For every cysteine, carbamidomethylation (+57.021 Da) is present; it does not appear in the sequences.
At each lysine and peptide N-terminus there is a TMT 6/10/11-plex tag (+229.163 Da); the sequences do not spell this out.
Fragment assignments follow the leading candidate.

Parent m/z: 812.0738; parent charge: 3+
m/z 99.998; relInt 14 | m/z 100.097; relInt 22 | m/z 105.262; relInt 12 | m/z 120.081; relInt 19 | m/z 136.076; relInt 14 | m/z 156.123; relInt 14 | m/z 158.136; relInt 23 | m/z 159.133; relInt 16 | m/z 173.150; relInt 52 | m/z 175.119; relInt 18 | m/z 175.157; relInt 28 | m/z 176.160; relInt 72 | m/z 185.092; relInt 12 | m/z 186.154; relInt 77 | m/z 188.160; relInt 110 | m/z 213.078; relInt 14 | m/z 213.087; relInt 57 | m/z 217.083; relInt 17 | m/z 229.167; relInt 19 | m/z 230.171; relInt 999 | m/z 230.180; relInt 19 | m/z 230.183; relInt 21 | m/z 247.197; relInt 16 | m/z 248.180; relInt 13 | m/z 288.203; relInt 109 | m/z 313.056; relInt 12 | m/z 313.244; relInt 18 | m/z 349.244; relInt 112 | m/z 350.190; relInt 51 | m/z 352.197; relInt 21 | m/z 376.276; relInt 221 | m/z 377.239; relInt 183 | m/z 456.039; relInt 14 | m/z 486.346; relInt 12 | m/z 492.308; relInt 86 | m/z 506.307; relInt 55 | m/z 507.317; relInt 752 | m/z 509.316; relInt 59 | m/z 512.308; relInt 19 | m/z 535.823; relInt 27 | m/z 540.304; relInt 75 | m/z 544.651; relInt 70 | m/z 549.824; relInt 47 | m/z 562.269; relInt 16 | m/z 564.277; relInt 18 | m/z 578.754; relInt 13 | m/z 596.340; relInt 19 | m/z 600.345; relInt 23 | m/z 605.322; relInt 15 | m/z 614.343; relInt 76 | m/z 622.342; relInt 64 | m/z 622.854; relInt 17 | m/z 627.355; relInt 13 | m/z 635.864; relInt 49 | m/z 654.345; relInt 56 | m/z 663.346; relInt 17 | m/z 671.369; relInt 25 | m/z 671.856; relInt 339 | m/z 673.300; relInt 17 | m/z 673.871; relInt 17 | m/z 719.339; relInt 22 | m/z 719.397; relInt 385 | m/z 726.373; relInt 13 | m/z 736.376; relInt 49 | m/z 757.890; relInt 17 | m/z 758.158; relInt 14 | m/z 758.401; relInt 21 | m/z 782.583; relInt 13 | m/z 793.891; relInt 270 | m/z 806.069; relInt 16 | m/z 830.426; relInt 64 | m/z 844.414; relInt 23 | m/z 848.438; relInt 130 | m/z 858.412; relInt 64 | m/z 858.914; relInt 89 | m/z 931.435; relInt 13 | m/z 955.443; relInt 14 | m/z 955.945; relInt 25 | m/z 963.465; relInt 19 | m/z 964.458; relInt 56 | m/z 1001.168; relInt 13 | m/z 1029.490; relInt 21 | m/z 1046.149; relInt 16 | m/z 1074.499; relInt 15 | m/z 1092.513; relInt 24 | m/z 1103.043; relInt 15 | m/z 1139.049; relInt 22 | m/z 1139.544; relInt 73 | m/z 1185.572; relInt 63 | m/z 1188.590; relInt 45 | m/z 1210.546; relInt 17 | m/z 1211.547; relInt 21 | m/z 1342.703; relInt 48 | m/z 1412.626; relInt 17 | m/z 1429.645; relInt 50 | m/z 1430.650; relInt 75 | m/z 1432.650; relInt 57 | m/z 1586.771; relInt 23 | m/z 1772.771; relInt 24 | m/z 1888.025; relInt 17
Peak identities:
m/z 376.276: y1+ +K
m/z 507.317: y2+ +M
m/z 622.342: y3+ +D
m/z 719.397: y4+ +P
m/z 848.438: y5+ +E
m/z 963.465: y6+ +D
m/z 1092.513: y7+ +E
m/z 1029.490: y13++
m/z 377.239: b1+ +F
m/z 540.304: b2+ +Y
m/z 654.345: b3+ +N
m/z 506.307: b4++ +K
m/z 549.824: b5++ +S
m/z 614.343: b6++ +E
m/z 1342.703: b7+ +D
m/z 671.856: b7++
m/z 736.376: b8++ +E
m/z 1586.771: b9+ +D
m/z 793.891: b9++
m/z 858.412: b10++ +E
m/z 964.458: b12++ +PD
m/z 605.322: y3-NH3+
m/z 830.426: y5-H2O+
m/z 1074.499: y7-H2O+
m/z 663.346: b7-NH3++
m/z 955.443: b12-H2O++
m/z 955.945: b12-NH3++
m/z 349.244: a1+
m/z 512.308: a2+
m/z 806.069: precursor-H2O+++
m/z 185.092: PD-CO internal
m/z 213.087: PD internal
m/z 217.083: SE internal
m/z 120.081: imm(F)
m/z 136.076: imm(Y)
m/z 230.171: tag ion
m/z 858.914: b10++ isotope
Peptide call: FYNKSEDEDEPDMK (0.99)
Precursor error: +0.7 ppm | Backbone bonds with an ion: 13 of 13 | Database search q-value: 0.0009 | Protein match: Ryanodine receptor 1 (Ryr1, E9PZQ0) | Precursor neutral mass: 2433.200 Da | Residues whose order the peaks leave open: none

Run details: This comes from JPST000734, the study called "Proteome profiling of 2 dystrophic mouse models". This one is from Mus musculus. The protease used was trypsin. Instrument: Q Exactive, HCD.